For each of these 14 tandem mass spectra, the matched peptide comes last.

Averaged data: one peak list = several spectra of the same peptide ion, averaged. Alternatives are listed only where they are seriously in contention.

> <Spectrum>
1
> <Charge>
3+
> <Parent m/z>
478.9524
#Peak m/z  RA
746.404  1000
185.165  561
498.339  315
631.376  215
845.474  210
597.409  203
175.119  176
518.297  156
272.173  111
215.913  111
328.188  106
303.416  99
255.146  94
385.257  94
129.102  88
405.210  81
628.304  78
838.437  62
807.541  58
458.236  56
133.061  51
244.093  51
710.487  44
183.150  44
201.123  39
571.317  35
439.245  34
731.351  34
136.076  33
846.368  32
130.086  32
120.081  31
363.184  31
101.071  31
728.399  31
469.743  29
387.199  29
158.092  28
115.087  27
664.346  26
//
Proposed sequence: DQGKQAPLVLIPR, very high
What each peak is: y1 = 175.119, y2 = 272.173, y3 = 385.257, y4 = 498.339, y5 = 597.409, y6 = 710.487, y7 = 807.541, b2 = 244.093, b6 = 628.304, b7²⁺ = 363.184, b8 = 838.437, y1-NH3 = 158.092, y2-NH3 = 255.146, imm. Q = 101.071

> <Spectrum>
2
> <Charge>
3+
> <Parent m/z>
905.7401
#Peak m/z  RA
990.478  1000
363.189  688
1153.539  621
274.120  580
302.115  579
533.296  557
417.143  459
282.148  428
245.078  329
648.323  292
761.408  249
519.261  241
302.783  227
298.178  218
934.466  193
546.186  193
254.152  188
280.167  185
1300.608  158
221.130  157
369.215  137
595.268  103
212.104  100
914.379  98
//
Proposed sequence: DWDEPVTAQAGGSTFYGGDLDGISEK, high
What each peak is: y3 = 363.189, y5 = 533.296, y6 = 648.323, y7 = 761.408, y10 = 990.478, y11 = 1153.539, y12 = 1300.608, b2 = 302.115, b3 = 417.143, b4 = 546.186, a2 = 274.120, int DE = 245.078, int PVT-H2O = 280.167, int PVT = 298.178, int PVTA = 369.215

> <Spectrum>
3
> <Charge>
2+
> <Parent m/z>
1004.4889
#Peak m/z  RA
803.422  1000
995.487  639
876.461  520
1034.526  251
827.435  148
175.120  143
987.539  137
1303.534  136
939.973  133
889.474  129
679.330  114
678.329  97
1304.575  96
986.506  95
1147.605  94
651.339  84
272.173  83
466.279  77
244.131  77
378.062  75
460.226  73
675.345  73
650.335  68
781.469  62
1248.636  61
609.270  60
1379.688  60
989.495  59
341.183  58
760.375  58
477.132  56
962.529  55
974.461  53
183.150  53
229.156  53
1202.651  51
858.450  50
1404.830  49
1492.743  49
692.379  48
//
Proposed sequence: ESADGSTGRIPGFMLWGAR, high
What each peak is: y1 = 175.120, y9 = 1034.526, y10 = 1147.605, y15²⁺ = 803.422, y18²⁺ = 939.973, b10 = 974.461, b15²⁺ = 760.375, p-H2O²⁺ = 995.487

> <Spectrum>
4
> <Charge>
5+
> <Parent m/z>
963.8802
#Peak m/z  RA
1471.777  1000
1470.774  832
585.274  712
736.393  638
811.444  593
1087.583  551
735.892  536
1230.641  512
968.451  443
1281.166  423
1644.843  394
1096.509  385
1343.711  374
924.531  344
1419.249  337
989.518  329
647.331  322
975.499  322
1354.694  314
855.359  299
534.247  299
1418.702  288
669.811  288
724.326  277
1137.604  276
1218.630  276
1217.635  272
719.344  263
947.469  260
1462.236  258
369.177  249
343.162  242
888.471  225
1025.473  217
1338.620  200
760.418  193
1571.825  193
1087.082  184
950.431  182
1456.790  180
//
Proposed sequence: EAEGSHIMLGAQNVDLNLSGAFTGETSAAMLKDIGAQYIIIGHSER, high
What each peak is: y5 = 585.274, y7 = 811.444, y8 = 924.531, y9 = 1087.583, y12 = 1343.711, y13 = 1456.790, y14 = 1571.825, y20²⁺ = 1087.082, y21²⁺ = 1137.604, y23²⁺ = 1230.641, y24²⁺ = 1281.166, y25²⁺ = 1354.694, y28²⁺ = 1462.236, b7 = 724.326, b8 = 855.359, b9 = 968.451, b10 = 1025.473, b11 = 1096.509, b13 = 1338.620, b13²⁺ = 669.811, b14²⁺ = 719.344, b9-H2O = 950.431, int DLN = 343.162

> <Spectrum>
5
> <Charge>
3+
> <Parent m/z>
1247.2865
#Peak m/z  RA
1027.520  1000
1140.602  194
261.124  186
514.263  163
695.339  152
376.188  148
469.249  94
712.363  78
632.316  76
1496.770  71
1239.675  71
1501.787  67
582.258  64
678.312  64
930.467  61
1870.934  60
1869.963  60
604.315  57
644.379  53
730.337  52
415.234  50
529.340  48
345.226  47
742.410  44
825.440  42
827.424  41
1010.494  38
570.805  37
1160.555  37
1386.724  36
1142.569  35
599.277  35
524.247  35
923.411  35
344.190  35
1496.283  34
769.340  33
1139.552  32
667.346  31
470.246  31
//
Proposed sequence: EANNLGIPVFAIVDTNSDPDGVDFVIPGNDDAIRAV, high
What each peak is: y3 = 345.226, y6 = 644.379, y9 = 930.467, y10 = 1027.520, y10²⁺ = 514.263, y11 = 1140.602, y11²⁺ = 570.805, y33³⁺ = 1142.569, b6 = 599.277, b7 = 712.363, b12 = 1239.675, b18 = 1870.934, y10-NH3 = 1010.494, b5-H2O = 524.247, b6-NH3 = 582.258, b7-NH3 = 695.339, int PVFA = 415.234

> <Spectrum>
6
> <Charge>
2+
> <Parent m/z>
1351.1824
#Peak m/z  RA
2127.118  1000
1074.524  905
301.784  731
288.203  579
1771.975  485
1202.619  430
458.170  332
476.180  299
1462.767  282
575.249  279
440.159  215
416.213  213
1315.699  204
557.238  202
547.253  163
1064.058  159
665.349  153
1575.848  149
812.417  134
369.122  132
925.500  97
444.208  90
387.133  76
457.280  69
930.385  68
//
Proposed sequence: EMGSAVPEEPVLFIKPETALC[Carbamidomethyl]DLR, high
What each peak is: y2 = 288.203, y9 = 1074.524, y10 = 1202.619, y11 = 1315.699, y12 = 1462.767, y13 = 1575.848, y15 = 1771.975, y18 = 2127.118, y18²⁺ = 1064.058, b5 = 476.180, b6 = 575.249, b9 = 930.385, b4-H2O = 387.133, b5-H2O = 458.170, b6-H2O = 557.238, a6 = 547.253, int PVLF = 457.280, int PEEPVL = 665.349

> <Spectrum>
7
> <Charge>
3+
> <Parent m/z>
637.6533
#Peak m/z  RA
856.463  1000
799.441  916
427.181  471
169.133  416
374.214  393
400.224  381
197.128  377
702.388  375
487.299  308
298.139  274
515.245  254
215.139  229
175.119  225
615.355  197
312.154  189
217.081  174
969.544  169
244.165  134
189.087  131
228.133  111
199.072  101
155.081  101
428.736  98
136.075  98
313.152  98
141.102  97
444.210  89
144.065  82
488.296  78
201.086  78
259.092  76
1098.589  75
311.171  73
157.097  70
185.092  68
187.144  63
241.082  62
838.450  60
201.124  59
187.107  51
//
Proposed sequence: DTIN[Deamidated]APAEELGPSQLAQR, very high
What each peak is: y1 = 175.119, y3 = 374.214, y4 = 487.299, y5 = 615.355, y6 = 702.388, y7 = 799.441, y7²⁺ = 400.224, y8 = 856.463, y8²⁺ = 428.736, y9 = 969.544, y10 = 1098.589, b2 = 217.081, y8-H2O = 838.450, b2-H2O = 199.072, b3-H2O = 312.154, b4-H2O = 427.181, a2 = 189.087, int GP = 155.081, int PS-CO = 157.097, int PS = 185.092, int TI-CO = 187.144, int TI-H2O = 197.128, int AE = 201.086, int TI = 215.139, int EE-H2O = 241.082, int EE = 259.092, int PAE = 298.139, int PSQ = 313.152, y4 isotope = 488.296

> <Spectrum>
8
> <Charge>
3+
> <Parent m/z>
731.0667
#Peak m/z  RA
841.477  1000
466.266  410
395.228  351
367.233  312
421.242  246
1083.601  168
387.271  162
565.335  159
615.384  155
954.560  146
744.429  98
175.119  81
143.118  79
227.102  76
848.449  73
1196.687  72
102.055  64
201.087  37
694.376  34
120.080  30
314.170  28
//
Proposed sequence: E[Glu->pyro-Glu]LGLAVETAEIELPELDVLR, very high
What each peak is: y1 = 175.119, y3 = 387.271, y5 = 615.384, y6 = 744.429, y7 = 841.477, y7²⁺ = 421.242, y8 = 954.560, y9 = 1083.601, y10 = 1196.687, b4 = 395.228, b5 = 466.266, b6 = 565.335, b7 = 694.376, b9-H2O = 848.449, a4 = 367.233, int AE = 201.087, int PE = 227.102, int AEI = 314.170, imm. E = 102.055

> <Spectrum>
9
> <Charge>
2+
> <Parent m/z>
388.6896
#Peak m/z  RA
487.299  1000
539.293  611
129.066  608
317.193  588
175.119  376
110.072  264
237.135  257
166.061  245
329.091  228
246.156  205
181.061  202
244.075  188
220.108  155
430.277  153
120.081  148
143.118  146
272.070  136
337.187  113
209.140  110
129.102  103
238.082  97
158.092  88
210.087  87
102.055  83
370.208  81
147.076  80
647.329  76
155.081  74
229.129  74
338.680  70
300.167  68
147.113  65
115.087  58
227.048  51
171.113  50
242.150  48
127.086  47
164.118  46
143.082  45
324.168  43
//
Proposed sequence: EC[Carbamidomethyl]GLAAR, very high
What each peak is: y1 = 175.119, y2 = 246.156, y3 = 317.193, y4 = 430.277, y5 = 487.299, y6 = 647.329, y6²⁺ = 324.168, y1-NH3 = 158.092, y2-NH3 = 229.129, y3-NH3 = 300.167, b2-H2O = 272.070, b3-H2O = 329.091, a1 = 102.055, int AA-CO = 115.087, int AA = 143.082, int GL-CO = 143.118, int GL = 171.113, int GLA = 242.150

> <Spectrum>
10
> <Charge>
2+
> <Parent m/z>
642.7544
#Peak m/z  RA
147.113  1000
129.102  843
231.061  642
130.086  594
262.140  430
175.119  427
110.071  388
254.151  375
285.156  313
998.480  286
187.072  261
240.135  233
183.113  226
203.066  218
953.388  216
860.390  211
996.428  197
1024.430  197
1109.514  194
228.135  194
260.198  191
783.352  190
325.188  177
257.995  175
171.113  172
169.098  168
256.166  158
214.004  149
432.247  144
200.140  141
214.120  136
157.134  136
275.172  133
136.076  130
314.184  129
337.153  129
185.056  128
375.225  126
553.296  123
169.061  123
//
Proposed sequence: EGDWDYEGAN[Deamidated]K, high
What each peak is: y1 = 147.113, y2 = 262.140, b2 = 187.072, y1-H2O = 129.102, y1-NH3 = 130.086, b2-H2O = 169.061, imm. Y = 136.076

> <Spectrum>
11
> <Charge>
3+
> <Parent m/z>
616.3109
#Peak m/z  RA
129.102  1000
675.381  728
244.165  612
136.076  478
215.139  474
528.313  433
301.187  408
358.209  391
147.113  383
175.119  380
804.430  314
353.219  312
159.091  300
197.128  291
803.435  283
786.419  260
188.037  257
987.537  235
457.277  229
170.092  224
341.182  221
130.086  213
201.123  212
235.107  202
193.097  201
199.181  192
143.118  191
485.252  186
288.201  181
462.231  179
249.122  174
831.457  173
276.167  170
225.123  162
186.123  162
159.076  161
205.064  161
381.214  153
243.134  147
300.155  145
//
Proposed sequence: EIGVETGGSN[Deamidated]VQFAVNPK, very high
What each peak is: y1 = 147.113, y2 = 244.165, y3 = 358.209, y4 = 457.277, y5 = 528.313, y6 = 675.381, y7 = 803.435, b2 = 243.134, b3 = 300.155, y1-H2O = 129.102, y1-NH3 = 130.086, y3-NH3 = 341.182, y7-NH3 = 786.419, b2-H2O = 225.123, b4-H2O = 381.214, a2 = 215.139, int TG = 159.076

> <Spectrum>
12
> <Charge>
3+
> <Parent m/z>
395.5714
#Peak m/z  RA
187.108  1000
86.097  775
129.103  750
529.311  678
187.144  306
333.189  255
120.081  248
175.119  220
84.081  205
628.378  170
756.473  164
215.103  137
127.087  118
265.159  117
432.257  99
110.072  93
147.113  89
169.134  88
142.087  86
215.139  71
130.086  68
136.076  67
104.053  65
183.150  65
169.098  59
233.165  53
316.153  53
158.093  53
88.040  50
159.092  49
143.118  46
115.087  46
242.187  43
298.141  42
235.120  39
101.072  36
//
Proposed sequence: DVTIKVPVGTR, very high
What each peak is: y1 = 175.119, y3 = 333.189, y4 = 432.257, y5 = 529.311, y5²⁺ = 265.159, y6 = 628.378, y7 = 756.473, b2 = 215.103, b3 = 316.153, y1-NH3 = 158.093, b3-H2O = 298.141, a1 = 88.040, a2 = 187.108, int TI-CO = 187.144, int TI = 215.139, int IK = 242.187, imm. K-NH3 = 84.081, imm. L/I = 86.097

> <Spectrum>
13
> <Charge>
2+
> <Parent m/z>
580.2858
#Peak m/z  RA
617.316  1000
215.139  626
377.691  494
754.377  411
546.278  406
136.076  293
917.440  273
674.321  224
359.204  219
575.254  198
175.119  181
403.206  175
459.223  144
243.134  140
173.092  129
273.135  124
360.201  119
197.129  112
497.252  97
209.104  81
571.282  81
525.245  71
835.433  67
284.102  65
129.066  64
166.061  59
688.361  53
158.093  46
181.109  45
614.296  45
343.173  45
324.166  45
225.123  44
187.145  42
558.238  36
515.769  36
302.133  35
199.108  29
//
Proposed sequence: EIYHAWNAR, very high
What each peak is: y1 = 175.119, y3 = 360.201, y4 = 546.278, y5 = 617.316, y6 = 754.377, y6²⁺ = 377.691, y7 = 917.440, y7²⁺ = 459.223, y8²⁺ = 515.769, b2 = 243.134, b5 = 614.296, y1-NH3 = 158.093, y3-NH3 = 343.173, b2-H2O = 225.123, b4-H2O = 525.245, a2 = 215.139, p-H2O²⁺ = 571.282, int HA-CO = 181.109, int HA = 209.104, imm. Y = 136.076

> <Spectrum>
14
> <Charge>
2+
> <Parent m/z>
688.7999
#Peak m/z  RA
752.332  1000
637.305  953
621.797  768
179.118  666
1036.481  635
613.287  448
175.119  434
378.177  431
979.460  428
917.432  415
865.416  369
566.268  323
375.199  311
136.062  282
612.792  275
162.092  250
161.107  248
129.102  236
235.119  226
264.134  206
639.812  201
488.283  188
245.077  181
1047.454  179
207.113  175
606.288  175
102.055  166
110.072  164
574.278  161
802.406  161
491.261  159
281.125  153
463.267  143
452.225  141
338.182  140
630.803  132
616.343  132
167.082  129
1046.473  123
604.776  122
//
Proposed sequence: ESNEN[Deamidated]DAQIAER, very high
What each peak is: y1 = 175.119, y3 = 375.199, y4 = 488.283, y5 = 616.343, y7 = 802.406, y8 = 917.432, y9 = 1046.473, a1 = 102.055

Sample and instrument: Organism: Escherichia coli. Fragmentation | HCD.